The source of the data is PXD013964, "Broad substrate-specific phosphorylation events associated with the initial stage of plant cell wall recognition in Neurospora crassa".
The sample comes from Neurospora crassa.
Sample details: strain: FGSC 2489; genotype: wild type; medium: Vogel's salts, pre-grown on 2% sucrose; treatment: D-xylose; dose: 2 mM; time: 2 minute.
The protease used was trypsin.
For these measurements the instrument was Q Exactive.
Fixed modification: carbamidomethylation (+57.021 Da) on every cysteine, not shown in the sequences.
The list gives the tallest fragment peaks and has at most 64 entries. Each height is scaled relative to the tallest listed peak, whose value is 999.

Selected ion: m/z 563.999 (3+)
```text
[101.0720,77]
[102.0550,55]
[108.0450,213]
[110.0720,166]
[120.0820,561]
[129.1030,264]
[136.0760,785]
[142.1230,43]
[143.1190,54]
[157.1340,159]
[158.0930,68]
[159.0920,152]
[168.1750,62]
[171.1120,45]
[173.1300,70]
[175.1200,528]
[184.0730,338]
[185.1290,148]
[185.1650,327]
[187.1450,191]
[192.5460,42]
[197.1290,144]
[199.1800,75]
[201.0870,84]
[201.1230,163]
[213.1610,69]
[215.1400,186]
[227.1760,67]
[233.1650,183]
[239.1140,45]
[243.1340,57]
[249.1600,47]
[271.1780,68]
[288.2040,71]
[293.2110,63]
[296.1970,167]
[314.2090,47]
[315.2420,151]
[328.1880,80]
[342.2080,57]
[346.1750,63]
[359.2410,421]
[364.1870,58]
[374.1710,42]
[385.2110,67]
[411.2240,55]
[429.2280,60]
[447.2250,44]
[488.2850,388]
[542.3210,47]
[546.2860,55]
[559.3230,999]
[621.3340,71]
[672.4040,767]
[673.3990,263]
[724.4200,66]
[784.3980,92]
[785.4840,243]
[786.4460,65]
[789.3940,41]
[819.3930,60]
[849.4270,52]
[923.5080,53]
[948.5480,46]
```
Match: LTVLDLSYLLAEAIR
Confidence: high
Molecular formula: C78H132N18O23 | Theoretical neutral mass: 1688.9713 Da | Matched intensity: 65% | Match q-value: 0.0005 | Protein: Ribose-phosphate pyrophosphokinase 1 (NCU05254, Q7S889) | Taxon: Neurospora crassa | Observed mass: 1688.975 Da | Order not shown by the fragments: L1-T2, L4-D5, L6-S7
Annotated peaks: [(102.06, "E immonium"), (136.08, "Y immonium"), (157.13, "LA-CO internal"), (158.09, "y1-NH3"), (173.13, "TV-CO internal"), (175.12, "y1"), (185.13, "LA internal"), (185.17, "VL-CO internal"), (187.15, "a2"), (197.13, "b2-H2O"), (199.18, "LL-CO internal"), (201.09, "AE internal"), (201.12, "TV internal"), (213.16, "VL internal"), (215.14, "b2"), (227.18, "LL internal"), (271.18, "y2-NH3"), (288.20, "y2"), (296.20, "b3-H2O"), (314.21, "b3"), (328.19, "VLD internal"), (346.18, "LSY-H2O internal"), (359.24, "y3"), (364.19, "LSY internal"), (385.21, "LAEA internal"), (488.29, "y4"), (542.32, "b5"), (559.32, "y5"), (672.40, "y6"), (724.42, "b7-H2O"), (785.48, "y7"), (948.55, "y8")]